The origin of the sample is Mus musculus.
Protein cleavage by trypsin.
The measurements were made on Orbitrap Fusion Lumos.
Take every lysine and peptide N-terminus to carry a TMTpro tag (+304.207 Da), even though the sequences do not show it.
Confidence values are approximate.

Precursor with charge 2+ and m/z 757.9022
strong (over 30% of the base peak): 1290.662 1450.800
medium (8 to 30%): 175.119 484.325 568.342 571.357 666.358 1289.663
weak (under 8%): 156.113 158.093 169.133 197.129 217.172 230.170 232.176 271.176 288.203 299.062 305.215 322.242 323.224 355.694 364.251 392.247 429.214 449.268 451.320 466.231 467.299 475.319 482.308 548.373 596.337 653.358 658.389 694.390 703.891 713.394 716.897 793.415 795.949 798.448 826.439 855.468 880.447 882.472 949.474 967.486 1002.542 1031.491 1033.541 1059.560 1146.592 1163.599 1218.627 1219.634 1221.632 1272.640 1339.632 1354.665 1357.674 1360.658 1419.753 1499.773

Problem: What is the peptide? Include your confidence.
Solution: SGFGGM[Oxidation]SSPVIR - 0.99

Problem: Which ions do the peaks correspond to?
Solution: {"158.093": "y1-NH3", "175.119": "y1", "271.176": "y2-NH3", "288.203": "y2", "305.215": "tag ion", "364.251": "a1", "392.247": "b1", "449.268": "b2", "467.299": "y4-NH3", "484.325": "y4", "568.342": "a3", "571.357": "y5", "596.337": "b3", "653.358": "b4", "658.389": "y6", "793.415": "b6-CH4SO", "798.448": "y8-CH4SO", "855.468": "y9-CH4SO", "880.447": "b7-CH4SO", "967.486": "b8-CH4SO", "1002.542": "y10-CH4SO", "1059.560": "y11-CH4SO", "1163.599": "b10-CH4SO"}

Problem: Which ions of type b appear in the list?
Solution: b1, b2, b3 and b4.

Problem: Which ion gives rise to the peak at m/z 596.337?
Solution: The signal at m/z 596.337 corresponds to b3, namely the first 3 residues (SGF), charge 1+.

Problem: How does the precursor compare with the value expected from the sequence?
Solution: Theoretical m/z 757.9015; mass error +1.0 ppm.